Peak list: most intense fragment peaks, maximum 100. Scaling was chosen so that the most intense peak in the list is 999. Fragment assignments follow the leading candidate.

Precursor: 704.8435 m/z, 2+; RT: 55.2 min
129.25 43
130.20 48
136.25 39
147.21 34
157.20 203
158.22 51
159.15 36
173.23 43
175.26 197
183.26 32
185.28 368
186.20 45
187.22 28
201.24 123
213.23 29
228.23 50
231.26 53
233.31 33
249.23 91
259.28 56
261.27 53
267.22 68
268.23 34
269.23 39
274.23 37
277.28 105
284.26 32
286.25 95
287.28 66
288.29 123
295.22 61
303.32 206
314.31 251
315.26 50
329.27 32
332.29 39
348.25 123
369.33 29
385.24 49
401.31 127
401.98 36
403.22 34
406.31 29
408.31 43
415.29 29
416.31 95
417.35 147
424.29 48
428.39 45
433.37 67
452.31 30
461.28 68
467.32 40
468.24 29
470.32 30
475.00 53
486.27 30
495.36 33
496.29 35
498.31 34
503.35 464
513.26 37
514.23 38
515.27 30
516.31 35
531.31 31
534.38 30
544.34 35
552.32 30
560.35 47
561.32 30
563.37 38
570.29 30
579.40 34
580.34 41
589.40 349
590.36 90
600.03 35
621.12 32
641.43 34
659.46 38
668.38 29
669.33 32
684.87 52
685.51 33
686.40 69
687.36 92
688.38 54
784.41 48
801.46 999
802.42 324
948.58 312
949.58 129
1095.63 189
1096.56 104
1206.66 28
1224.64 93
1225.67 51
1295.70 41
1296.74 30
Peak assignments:
y1 +R	175.26
y2 +L	288.29
y3 +E	417.35
y5 +GD	589.40
y7 +PD	801.46
y7 2+	401.31
y8 +F	948.58
y9 +F	1095.63
y10 +E	1224.64
y11 +A	1295.70
b2 +LA	185.28
b3 +E	314.31
b4 +F	461.28
y6-H2O	686.40
y7-NH3	784.41
a3	286.25
a4	433.37
a5	580.34
a2 or y1-H2O	157.20
y6-NH3 or b6-H2O	687.36
y7 isotope	802.42
y8 isotope	949.58
y9 isotope	1096.56
y10 isotope	1225.67
y11 isotope	1296.74
Leading candidate: LAEFFPDGDELR [0.99]
Calculated mass: 1407.6670 Da; Share of listed intensity explained: 54%; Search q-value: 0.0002; Protein's organism: Trypanosoma brucei; Observed mass: 1407.672 Da

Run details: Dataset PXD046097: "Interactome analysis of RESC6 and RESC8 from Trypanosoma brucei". Sample source (organism): Trypanosoma brucei. Experimental condition: strain: procyclic form 29-13; material: mitochondrial extract; extract: streptavidin pulldown of biotinylated proteins; genotype: RESC8-TurboID, RESC14 RNAi. The protein sample was treated with trypsin for digestion. The mass spectrometer used was Orbitrap Fusion Lumos, with HCD as the fragmentation method. Fragment masses are of low resolution, good to about 0.5 m/z.